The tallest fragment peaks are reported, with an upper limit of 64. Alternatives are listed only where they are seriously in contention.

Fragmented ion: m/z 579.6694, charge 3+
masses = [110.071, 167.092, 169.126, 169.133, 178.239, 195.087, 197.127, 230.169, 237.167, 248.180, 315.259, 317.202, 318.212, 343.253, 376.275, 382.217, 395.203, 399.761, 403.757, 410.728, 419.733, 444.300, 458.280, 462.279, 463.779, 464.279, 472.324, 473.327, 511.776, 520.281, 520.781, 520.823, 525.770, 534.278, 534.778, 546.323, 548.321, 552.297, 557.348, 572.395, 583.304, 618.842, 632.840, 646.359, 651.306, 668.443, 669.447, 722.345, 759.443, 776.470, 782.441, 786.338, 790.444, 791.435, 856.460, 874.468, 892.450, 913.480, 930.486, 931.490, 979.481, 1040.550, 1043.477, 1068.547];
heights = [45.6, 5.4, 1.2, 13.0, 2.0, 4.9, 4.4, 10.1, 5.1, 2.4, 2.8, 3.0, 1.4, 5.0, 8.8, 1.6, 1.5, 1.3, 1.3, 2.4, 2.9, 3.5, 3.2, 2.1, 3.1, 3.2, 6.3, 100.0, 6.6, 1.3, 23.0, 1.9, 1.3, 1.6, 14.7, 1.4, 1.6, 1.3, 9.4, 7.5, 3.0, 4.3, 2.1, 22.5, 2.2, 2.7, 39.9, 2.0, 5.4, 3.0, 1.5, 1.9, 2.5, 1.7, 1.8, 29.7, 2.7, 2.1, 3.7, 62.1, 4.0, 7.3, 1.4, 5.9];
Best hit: (tmt)-ITSDLDGHPVPK(tmt)
Match probability: 99%
Alternatives: none found
Modifications: a TMT 6/10/11-plex tag on the N-terminus and a TMT 6/10/11-plex tag on K12
Elemental formula: C72[13C]8H131N17[15N]2O23
Explained intensity: 78%
Precursor neutral mass: 1735.986 Da
Marked peaks: imm(H) 110.071; internal GH-CO 167.092; internal PV-CO 169.133; internal GH 195.087; internal PV 197.127; whole tag 230.169; y2²⁺ 237.167; a1 315.259; b1 343.253; y1 376.275; y5²⁺ 403.757; b2 444.300; y2 473.327; b8-H2O²⁺ 525.770; b8²⁺ 534.778; y8²⁺ 546.323; y3 572.395; b9²⁺ 583.304; b10²⁺ 632.840; b4 646.359; y4 669.447; b5 759.443; b6-H2O 856.460; b6 874.468; b7-H2O 913.480; b7 931.490; a8 1040.550; b8 1068.547

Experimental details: Organism(s): Felis catus. The sample: material: kidney cortex. Protease: trypsin. The spectra were recorded on Orbitrap Fusion Lumos.